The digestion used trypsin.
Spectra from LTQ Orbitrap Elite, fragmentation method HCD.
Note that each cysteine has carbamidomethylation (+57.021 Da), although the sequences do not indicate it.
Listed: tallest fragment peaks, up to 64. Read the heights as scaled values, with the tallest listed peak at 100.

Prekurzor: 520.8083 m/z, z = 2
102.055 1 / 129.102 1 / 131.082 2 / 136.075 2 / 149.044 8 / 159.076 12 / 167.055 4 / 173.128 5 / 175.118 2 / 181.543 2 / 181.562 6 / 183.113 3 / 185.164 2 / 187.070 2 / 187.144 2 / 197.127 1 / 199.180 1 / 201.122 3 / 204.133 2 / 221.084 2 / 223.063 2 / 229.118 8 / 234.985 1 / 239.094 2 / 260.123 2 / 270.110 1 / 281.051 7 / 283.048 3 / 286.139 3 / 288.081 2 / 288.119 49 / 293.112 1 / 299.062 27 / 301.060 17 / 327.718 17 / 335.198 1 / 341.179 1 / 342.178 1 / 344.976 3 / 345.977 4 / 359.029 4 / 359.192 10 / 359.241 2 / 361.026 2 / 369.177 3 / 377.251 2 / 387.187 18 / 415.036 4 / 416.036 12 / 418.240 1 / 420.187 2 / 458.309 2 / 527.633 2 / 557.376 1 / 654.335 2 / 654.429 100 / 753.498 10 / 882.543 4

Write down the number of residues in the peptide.
10 residues.

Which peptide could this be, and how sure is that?
TGEVPVVAIR
Confidence in the match: 99%

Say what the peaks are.
  654.43 y6+
  288.12 b3+
  387.19 b4+
  327.72 y6++
  159.08 b2+
  359.19 a4+
  753.50 y7+
  229.12 int. EV
  882.54 y8+
  201.12 int. EV-CO
  369.18 b4-H2O+
  286.14 int. GEV
  359.24 y3+
  458.31 y4+
  175.12 y1+
  377.25 y7++
  131.08 a2+
  260.12 a3+
  187.07 int. GE
  197.13 int. VP
  270.11 b3-H2O+
  557.38 y5+
  102.06 immonium E

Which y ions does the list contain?
y1, y3, y4, y5, y6, y7 and y8.